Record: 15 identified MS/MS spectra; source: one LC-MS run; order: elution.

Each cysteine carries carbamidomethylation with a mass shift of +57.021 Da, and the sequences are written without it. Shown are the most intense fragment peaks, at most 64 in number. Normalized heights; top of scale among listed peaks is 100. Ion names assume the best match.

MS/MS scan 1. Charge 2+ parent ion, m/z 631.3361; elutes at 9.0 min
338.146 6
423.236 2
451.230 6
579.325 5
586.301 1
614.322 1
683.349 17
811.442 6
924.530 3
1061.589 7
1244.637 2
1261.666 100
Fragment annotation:
* 586.301 = y6
* 683.349 = y7
* 811.442 = y8
* 924.530 = y9
* 1061.589 = y10
* 338.146 = b3
* 451.230 = b4
* 579.325 = b5
* 423.236 = a4
* 1261.666 = precursor
Top hit: AEHLKPGPAGER
Confidence: 0.90

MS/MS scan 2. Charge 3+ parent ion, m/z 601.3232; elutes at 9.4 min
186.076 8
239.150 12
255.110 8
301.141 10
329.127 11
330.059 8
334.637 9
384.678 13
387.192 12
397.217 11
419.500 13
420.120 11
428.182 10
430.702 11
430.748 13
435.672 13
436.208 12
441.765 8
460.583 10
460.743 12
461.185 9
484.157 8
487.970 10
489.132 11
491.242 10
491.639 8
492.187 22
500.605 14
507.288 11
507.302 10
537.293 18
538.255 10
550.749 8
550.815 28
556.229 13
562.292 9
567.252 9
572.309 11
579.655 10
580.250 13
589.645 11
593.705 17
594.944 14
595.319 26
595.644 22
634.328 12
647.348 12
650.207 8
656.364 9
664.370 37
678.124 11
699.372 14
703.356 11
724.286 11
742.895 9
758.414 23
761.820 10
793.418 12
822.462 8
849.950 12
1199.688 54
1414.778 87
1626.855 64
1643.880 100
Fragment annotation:
* 507.302 = y9 2+
* 550.815 = y10 2+
* 1199.688 = y11
* 664.370 = y12 2+
* 1414.778 = y13
* 758.414 = y14 2+
* 1643.880 = y15
* 572.309 = y16 3+
* 699.372 = y13-NH3 2+
* 1626.855 = y15-NH3
* 595.319 = precursor-H2O 3+
* 595.644 = precursor-NH3 3+
Top hit: SAQTSQVSAKPTTRPSR
Confidence: 0.90

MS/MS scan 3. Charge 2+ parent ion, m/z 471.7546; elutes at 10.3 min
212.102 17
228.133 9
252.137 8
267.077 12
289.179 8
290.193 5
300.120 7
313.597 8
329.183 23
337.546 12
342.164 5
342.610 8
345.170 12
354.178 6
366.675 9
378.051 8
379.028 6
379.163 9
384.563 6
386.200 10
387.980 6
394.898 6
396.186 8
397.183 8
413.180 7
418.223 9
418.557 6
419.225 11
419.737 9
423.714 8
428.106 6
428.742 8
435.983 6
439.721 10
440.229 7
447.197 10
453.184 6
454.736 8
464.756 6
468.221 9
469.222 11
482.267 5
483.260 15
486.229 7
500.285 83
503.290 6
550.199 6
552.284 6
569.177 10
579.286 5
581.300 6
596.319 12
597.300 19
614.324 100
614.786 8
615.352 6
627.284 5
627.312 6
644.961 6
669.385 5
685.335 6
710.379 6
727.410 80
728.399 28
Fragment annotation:
* 500.285 = y5
* 614.324 = y6
* 727.410 = y7
* 329.183 = b3
* 386.200 = y4-NH3
* 483.260 = y5-NH3
* 597.300 = y6-NH3
* 710.379 = y7-NH3
* 212.102 = NP internal
* 228.133 = LN internal
* 354.178 = PNAA internal
* 397.183 = NPNA internal
Top hit: SQLNPNAAK
Confidence: 0.90

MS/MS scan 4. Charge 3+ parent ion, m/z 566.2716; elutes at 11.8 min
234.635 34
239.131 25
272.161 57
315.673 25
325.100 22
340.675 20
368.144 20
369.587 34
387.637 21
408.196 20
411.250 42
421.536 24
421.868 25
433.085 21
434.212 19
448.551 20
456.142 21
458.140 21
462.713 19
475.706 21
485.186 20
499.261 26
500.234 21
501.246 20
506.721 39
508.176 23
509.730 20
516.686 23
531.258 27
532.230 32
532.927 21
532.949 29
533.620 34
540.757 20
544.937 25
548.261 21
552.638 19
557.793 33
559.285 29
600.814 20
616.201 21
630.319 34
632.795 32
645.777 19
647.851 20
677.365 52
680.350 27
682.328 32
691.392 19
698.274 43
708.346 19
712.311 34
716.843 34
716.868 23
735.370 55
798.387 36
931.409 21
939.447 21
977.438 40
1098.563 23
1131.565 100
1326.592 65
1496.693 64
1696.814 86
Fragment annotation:
* 411.250 = y3
* 408.196 = y7 2+
* 1326.592 = y12
* 1496.693 = y14
* 798.387 = y15 2+
* 272.161 = b3
* 712.311 = b14 2+
* 680.350 = y6-CH4SO
* 1696.814 = precursor
Top hit: TVAVHSTADADAM(+15.99)HVR
Confidence: 0.90

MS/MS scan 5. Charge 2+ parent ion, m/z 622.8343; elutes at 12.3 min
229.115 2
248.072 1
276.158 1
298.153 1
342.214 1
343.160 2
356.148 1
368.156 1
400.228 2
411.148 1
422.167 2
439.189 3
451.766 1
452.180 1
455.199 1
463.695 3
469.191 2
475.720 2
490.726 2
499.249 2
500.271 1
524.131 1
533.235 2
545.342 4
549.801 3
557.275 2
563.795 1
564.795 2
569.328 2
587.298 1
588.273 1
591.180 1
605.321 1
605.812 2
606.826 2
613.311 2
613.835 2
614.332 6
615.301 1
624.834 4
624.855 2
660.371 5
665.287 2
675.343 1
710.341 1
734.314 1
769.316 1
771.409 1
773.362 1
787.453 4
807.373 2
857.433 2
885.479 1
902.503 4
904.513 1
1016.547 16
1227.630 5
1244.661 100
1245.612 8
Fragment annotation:
* 545.342 = y5
* 660.371 = y6
* 902.503 = y8
* 1016.547 = y9
* 229.115 = b2
* 343.160 = b3
* 342.214 = y3-NH3
* 885.479 = y8-NH3
* 500.271 = y9-NH3 2+
* 549.801 = y10-NH3 2+
* 439.189 = b4-H2O
* 613.835 = precursor-H2O 2+
* 1244.661 = precursor
Top hit: EVNNKDSVLAR
Confidence: 0.90

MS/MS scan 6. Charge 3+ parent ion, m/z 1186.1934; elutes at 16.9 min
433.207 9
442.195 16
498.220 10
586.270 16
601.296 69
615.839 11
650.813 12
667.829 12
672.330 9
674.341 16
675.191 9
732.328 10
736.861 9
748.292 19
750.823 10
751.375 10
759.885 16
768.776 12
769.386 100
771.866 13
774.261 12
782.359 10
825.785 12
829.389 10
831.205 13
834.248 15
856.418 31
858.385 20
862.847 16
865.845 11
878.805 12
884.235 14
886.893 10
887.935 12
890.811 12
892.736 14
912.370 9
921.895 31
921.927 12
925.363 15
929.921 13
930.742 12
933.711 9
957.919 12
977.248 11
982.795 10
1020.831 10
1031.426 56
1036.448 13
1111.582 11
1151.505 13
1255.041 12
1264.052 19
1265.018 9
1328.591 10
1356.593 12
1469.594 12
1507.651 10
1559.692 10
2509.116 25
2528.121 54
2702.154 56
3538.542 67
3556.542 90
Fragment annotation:
* 433.207 = y3
* 601.296 = y5
* 672.330 = y6
* 769.386 = y7
* 856.418 = y8
* 829.389 = y17 2+
* 921.927 = y20 2+
* 1507.651 = y32 2+
* 442.195 = b5
* 1031.426 = b11
* 751.375 = y7-H2O
* 2509.116 = y27-NH3
* 1255.041 = y27-NH3 2+
* 3556.542 = precursor
Top hit: SDAPATSTDGQPQDNASAAGGSSAGGQDQASPAPAEER
Confidence: 0.90

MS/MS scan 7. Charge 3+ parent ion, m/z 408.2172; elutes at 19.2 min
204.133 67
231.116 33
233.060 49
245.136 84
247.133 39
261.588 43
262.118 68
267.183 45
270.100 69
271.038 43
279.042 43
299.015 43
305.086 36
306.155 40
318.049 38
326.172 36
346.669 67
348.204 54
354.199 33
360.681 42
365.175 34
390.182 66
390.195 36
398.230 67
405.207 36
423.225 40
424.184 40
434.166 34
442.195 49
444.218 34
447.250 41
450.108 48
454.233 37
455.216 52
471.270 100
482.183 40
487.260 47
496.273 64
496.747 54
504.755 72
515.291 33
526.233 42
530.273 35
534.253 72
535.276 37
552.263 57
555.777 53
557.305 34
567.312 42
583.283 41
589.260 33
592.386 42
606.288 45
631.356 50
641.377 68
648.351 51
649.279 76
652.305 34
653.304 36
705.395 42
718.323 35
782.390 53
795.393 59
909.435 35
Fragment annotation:
* 423.225 = y3
* 552.263 = y4
* 795.393 = y6
* 909.435 = y7
* 455.216 = y7 2+
* 504.755 = y8 2+
* 405.207 = y3-H2O
* 534.253 = y4-H2O
Top hit: ITVNDKEFEK
Confidence: 0.98

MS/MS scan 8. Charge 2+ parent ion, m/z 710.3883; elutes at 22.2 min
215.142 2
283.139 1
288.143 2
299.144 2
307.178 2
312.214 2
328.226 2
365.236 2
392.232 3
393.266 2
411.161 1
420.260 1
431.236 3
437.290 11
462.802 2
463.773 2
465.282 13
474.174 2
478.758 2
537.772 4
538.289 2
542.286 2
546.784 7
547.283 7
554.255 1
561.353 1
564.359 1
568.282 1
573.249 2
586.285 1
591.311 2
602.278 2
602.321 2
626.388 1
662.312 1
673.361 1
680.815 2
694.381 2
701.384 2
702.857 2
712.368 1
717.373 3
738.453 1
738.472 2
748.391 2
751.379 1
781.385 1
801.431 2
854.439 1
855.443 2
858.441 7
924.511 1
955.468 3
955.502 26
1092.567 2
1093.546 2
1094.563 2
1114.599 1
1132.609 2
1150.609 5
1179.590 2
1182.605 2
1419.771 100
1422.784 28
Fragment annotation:
* 431.236 = y4
* 673.361 = y6
* 801.431 = y7
* 858.441 = y8
* 955.502 = y9
* 1092.567 = y10
* 546.784 = y10 2+
* 215.142 = b2
* 328.226 = b3
* 465.282 = b4
* 537.772 = y10-H2O 2+
* 1114.599 = b11-NH3
* 437.290 = a4
* 701.384 = precursor-H2O 2+
* 1419.771 = precursor
* 547.283 = y10 2+ iso1
Top hit: TLIHPGQIEAANR
Confidence: 0.99

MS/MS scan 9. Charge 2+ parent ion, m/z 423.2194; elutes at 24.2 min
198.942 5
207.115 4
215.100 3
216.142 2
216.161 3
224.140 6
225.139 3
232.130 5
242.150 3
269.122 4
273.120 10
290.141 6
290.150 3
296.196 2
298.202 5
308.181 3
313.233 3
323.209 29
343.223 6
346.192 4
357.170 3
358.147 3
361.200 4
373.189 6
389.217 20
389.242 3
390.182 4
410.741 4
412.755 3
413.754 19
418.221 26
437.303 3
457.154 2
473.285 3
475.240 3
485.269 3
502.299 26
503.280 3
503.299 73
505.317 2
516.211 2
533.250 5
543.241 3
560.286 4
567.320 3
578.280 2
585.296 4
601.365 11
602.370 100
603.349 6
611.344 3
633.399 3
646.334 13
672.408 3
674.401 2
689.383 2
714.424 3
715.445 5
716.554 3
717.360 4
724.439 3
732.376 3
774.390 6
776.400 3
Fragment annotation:
* 361.200 = y2
* 418.221 = y3
* 533.250 = y4
* 646.334 = y5
* 774.390 = y7
Top hit: AGALDGWR
Confidence: 0.90

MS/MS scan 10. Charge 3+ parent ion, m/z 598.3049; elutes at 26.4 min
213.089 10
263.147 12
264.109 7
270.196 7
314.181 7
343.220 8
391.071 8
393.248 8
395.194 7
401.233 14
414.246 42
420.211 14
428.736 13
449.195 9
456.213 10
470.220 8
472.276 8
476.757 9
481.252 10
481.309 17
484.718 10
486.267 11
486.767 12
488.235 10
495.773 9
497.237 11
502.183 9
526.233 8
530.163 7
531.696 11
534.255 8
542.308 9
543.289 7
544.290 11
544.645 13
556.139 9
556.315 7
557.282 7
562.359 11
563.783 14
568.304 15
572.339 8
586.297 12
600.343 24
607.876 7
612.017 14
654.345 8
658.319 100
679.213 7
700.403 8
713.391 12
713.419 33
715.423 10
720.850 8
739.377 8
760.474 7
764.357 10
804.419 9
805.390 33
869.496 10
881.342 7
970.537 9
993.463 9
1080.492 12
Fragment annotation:
* 414.246 = y4
* 543.289 = y5
* 658.319 = y6
* 805.390 = y7
* 993.463 = y9
* 497.237 = y9 2+
* 1080.492 = y10
* 600.343 = b6
* 713.419 = b7
* 568.304 = b11 2+
* 263.147 = y5-H2O 2+
* 488.235 = y9-H2O 2+
* 970.537 = b10-H2O
* 572.339 = a6
Top hit: SVKGEVISSTFDEPAAR
Confidence: 0.90

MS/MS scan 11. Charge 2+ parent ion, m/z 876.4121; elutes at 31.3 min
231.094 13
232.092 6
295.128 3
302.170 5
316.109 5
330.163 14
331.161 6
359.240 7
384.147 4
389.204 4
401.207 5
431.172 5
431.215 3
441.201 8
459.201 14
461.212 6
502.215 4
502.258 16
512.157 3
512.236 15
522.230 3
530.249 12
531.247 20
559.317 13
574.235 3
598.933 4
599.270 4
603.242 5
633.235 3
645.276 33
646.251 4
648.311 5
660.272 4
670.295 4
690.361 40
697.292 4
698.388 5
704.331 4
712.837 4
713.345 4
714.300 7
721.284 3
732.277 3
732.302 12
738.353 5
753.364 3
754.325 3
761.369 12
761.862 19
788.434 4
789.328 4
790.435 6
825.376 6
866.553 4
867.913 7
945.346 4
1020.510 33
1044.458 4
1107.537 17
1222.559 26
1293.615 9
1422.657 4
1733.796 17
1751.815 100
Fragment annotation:
* 359.240 = y3
* 559.317 = y5
* 690.361 = y6
* 1020.510 = y10
* 1107.537 = y11
* 1222.559 = y12
* 1293.615 = y13
* 1422.657 = y14
* 761.369 = y15 2+
* 231.094 = b2
* 330.163 = b3
* 459.201 = b4
* 530.249 = b5
* 645.276 = b6
* 732.302 = b7
* 789.328 = b8
* 441.201 = b4-H2O
* 512.236 = b5-H2O
* 714.300 = b7-H2O
* 1044.458 = b11-H2O
* 302.170 = a3
* 431.215 = a4
* 867.913 = precursor-NH3 2+
* 1751.815 = precursor
* 232.092 = SGS internal
* 331.161 = GSSV internal
Top hit: TEVEADSGSSVMEAAIR
Confidence: 0.99

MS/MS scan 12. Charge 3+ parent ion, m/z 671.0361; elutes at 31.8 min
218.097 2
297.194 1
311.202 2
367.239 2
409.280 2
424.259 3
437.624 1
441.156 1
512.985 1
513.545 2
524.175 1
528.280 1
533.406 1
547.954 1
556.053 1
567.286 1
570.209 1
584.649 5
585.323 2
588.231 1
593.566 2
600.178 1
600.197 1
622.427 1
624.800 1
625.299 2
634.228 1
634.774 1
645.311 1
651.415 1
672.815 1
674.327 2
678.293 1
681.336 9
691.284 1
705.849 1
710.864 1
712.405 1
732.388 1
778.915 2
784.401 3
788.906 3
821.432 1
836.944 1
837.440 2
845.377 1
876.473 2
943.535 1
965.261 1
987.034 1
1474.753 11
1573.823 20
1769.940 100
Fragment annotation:
* 567.286 = y10 2+
* 624.800 = y11 2+
* 681.336 = y12 2+
* 1474.753 = y13
* 1573.823 = y14
* 836.944 = y15 2+
* 1769.940 = y16
* 672.815 = y12-NH3 2+
* 778.915 = y14-NH3 2+
* 876.473 = y16-H2O 2+
* 409.280 = IPVV internal
* 837.440 = y15 2+ iso1
Top hit: AGIPVVLIDRDQESADKGK
Confidence: 0.90

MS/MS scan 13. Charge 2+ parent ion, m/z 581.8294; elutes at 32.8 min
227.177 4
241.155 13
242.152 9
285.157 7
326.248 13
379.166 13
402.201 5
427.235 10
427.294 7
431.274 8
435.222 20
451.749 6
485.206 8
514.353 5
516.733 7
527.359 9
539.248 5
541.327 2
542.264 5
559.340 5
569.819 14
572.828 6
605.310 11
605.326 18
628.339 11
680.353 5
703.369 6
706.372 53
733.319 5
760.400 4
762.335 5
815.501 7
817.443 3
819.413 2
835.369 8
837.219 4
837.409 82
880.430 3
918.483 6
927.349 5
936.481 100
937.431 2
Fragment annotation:
* 435.222 = y5
* 605.326 = y7
* 706.372 = y8
* 837.409 = y9
* 936.481 = y10
* 227.177 = b2
* 326.248 = b3
* 819.413 = y9-H2O
* 918.483 = y10-H2O
* 572.828 = precursor-H2O 2+
Top hit: LIVMTGLSGSGK
Confidence: 0.90

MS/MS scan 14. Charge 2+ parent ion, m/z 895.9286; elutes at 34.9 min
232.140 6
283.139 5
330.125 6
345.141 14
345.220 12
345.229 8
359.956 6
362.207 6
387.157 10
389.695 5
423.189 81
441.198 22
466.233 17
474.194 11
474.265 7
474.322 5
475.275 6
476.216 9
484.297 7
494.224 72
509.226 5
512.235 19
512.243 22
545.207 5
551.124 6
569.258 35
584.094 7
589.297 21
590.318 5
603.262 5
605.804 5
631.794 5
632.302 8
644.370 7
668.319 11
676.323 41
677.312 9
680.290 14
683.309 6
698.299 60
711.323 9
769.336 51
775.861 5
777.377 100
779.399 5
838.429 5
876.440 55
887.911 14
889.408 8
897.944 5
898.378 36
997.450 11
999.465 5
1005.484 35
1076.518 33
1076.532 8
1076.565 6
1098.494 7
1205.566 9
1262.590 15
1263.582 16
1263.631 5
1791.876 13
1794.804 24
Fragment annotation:
* 232.140 = y2
* 345.220 = y3
* 474.265 = y4
* 589.297 = y5
* 676.323 = y6
* 777.377 = y7
* 876.440 = y8
* 1005.484 = y9
* 1076.518 = y10
* 1205.566 = y11
* 1262.590 = y12
* 631.794 = y12 2+
* 441.198 = b4-NH3
* 512.235 = b5-NH3
* 569.258 = b6-NH3
* 698.299 = b7-NH3
* 769.336 = b8-NH3
* 898.378 = b9-NH3
* 997.450 = b10-NH3
* 1098.494 = b11-NH3
* 345.141 = ESAG internal
Top hit: QLESAGEAEVTSDEIGR
Confidence: 0.99

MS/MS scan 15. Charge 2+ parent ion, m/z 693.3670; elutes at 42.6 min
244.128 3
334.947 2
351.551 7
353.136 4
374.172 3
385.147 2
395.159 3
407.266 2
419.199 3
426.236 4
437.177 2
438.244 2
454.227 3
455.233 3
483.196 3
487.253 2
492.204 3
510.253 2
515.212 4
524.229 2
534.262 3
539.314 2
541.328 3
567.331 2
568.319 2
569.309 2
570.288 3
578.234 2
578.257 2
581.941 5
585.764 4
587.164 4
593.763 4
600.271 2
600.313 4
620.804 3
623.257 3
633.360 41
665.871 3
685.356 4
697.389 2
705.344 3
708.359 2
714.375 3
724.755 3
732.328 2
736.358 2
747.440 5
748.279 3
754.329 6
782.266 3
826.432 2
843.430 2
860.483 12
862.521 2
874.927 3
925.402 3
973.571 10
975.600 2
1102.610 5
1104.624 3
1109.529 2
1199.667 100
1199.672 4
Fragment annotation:
* 407.266 = y3
* 633.360 = y5
* 860.483 = y7
* 973.571 = y8
* 1102.610 = y9
* 1199.667 = y10
* 395.159 = b4-H2O
* 736.358 = b7-NH3
* 374.172 = PEF internal
* 454.227 = PELN internal
* 487.253 = IPEF internal
Top hit: GEPELNIPEFIK
Confidence: 0.99

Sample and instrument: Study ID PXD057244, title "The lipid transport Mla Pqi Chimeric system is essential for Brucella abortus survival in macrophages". The specimen is from Brucella abortus. Cells lysed with DDM buffer and sonicated; avidin blocking; MpcA-StrepTag affinity purification on MagStrep XT beads; FASP tryptic digestion; LC-MS/MS on a timsTOF Pro. Conditions of this sample: material: cell lysate; extract: Strep-tag affinity pull-down of MpcA (MagStrep XT beads). Digested with trypsin. The measurements were made on timsTOF Pro.